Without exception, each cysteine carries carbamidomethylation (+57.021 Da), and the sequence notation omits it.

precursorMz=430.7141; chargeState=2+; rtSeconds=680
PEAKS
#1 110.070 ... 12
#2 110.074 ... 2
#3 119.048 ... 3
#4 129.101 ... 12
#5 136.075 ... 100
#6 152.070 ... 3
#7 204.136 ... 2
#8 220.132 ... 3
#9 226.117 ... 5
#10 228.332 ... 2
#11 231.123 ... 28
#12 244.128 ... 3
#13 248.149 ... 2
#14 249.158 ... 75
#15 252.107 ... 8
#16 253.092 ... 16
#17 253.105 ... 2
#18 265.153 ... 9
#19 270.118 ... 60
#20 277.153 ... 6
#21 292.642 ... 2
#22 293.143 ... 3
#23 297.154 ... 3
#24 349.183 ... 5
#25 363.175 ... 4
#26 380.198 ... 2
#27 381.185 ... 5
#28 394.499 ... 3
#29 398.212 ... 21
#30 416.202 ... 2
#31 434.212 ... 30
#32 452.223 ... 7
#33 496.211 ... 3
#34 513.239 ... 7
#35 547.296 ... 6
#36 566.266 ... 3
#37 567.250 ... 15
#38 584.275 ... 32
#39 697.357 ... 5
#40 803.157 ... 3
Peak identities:
270.118: y(2) +HN
398.212: y(3) +K
513.239: y(4) +D
584.275: y(5) +A
292.642: y(5)(2+)
697.357: y(6) +I
349.183: y(6)(2+)
277.153: b(2) +YI
252.107: y(2)-H2O
253.092: y(2)-NH3
381.185: y(3)-NH3
496.211: y(4)-NH3
566.266: y(5)-H2O
567.250: y(5)-NH3
249.158: a(2)
244.128: DK internal
452.223: ADKH internal
110.070: Imm-H
136.075: Imm-Y
Rank 1: YIADKHN (99%)
Formula: C38H57N11O12; Intensity explained: 75%; Bonds covered: 5 of 6; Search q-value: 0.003; Species: Schistosoma japonicum; Measured neutral mass: 859.414 Da

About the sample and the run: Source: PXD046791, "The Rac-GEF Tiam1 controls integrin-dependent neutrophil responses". The sample originates from Mus musculus. The sample: material: neutrophils; treatment: fMLP; bait GST-Rac1-G15A; extract: GST-Rac1-G15A pull-down, high-pH reversed-phase fractions. The enzyme used for digestion was trypsin. Spectra were acquired by HCD fragmentation; the instrument was Orbitrap Fusion Lumos.